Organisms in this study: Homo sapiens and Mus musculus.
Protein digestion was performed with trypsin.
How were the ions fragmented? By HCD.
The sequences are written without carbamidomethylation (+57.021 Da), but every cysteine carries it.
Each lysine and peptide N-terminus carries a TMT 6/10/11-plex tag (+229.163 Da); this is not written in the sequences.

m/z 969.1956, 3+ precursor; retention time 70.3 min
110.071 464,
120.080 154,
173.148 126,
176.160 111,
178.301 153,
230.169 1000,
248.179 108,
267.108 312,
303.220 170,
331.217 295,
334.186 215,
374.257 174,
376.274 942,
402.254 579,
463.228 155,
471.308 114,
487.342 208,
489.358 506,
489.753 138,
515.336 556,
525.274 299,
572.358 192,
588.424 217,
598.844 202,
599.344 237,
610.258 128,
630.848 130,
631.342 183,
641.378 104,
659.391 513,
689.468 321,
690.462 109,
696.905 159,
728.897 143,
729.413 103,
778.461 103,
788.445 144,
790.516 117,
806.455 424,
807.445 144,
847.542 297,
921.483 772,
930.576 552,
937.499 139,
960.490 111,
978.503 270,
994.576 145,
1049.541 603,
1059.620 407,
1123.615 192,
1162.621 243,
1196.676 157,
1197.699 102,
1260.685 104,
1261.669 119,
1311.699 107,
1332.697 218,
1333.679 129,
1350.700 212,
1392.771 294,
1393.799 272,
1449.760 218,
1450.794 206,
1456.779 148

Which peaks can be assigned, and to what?
376.274: y1
489.358: y2
588.424: y3
689.468: y4
790.516: y5
847.542: y6
994.576: y7
1123.615: y8
1260.685: y9
630.848: y9(2+)
1456.779: y11
728.897: y11(2+)
331.217: b1
402.254: b2
515.336: b3
572.358: b4
659.391: b5
806.455: b6
921.483: b7
978.503: b8
1049.541: b9
1162.621: b10
1350.700: b12
1449.760: b13
930.576: y7-CH4SO
1059.620: y8-CH4SO
1196.676: y9-CH4SO
598.844: y9-CH4SO(2+)
696.905: y11-CH4SO(2+)
641.378: b5-H2O
788.445: b6-H2O
960.490: b8-H2O
1332.697: b12-H2O
1333.679: b12-NH3
303.220: a1
374.257: a2
487.342: a3
778.461: a6
267.108: internal-HE
334.186: internal-PVH
463.228: internal-PVHE
610.258: internal-PVHEM[+15.9949]
110.071: H immonium
120.080: F immonium
230.169: intact tag
599.344: y9-CH4SO(2+) isotope

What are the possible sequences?
1) TAIGSFN[+0.9840]GALSTVPVHEM[+15.9949]GTTVIK | 99%

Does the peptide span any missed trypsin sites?
No missed sites.

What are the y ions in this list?
y1, y2, y3, y4, y5, y6, y7, y8, y9 and y11.

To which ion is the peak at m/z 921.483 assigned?
m/z 921.483 is b7: the first 7 residues (TAIGSFN), charge 1+.

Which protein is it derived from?
Acetyl-CoA acetyltransferase, cytosolic (Acat2, Q8CAY6, Mus musculus), residues 16 to 39; it is shared, with other genes numbering 1.